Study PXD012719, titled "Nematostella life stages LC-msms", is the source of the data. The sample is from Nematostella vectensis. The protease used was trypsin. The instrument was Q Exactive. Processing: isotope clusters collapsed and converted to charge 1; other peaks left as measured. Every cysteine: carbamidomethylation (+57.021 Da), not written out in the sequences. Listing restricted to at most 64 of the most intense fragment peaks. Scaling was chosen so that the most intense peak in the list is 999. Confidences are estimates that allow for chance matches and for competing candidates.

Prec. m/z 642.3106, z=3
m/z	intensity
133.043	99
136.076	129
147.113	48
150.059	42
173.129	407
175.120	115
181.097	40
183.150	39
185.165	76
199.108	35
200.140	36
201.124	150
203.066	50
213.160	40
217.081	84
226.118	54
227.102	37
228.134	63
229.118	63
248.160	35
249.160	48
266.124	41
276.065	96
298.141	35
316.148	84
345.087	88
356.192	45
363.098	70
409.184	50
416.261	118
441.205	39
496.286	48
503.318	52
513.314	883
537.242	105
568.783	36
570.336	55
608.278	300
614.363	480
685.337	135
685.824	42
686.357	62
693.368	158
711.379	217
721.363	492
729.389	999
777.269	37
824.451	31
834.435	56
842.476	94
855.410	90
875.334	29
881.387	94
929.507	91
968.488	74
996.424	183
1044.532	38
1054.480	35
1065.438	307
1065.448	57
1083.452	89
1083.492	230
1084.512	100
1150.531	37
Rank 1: DGVHQALCDSIDTPGALR - near certain, 99%
Modifications: only the fixed ones
Theoretical neutral mass: 1923.9109 Da
Precursor error: -0.5 ppm
Intensity explained: 78%
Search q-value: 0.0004
Protein's organism: Nematostella vectensis
Neutral mass: 1923.910 Da
Peak labels: 729.389 is y7 | 513.314 is y5 | 721.363 is b7 | 614.363 is y6 | 173.129 is internal SI-CO | 1065.438 is b10-H2O | 608.278 is b6 | 711.379 is y7-H2O | 996.424 is b9 | 693.368 is a7 | 201.124 is internal SI | 416.261 is y4 | 175.120 is y1 | 537.242 is b5 | 133.043 is immonium C(cam) | 276.065 is internal CD | 842.476 is y8 | 881.387 is b8 | 929.507 is y9 | 1083.452 is b10 | 345.087 is internal CDS-H2O | 217.081 is internal DT | 316.148 is internal DSI | 363.098 is internal CDS | 229.118 is internal ID | 226.118 is internal PGA | 203.066 is internal DS | 409.184 is b4 | 496.286 is y5-NH3 | 356.192 is y7-H2O²⁺ | 266.124 is internal HQ | 181.097 is internal TP-H2O | 441.205 is b8²⁺ | 1044.532 is y10 | 298.141 is internal DSI-H2O | 199.108 is internal TP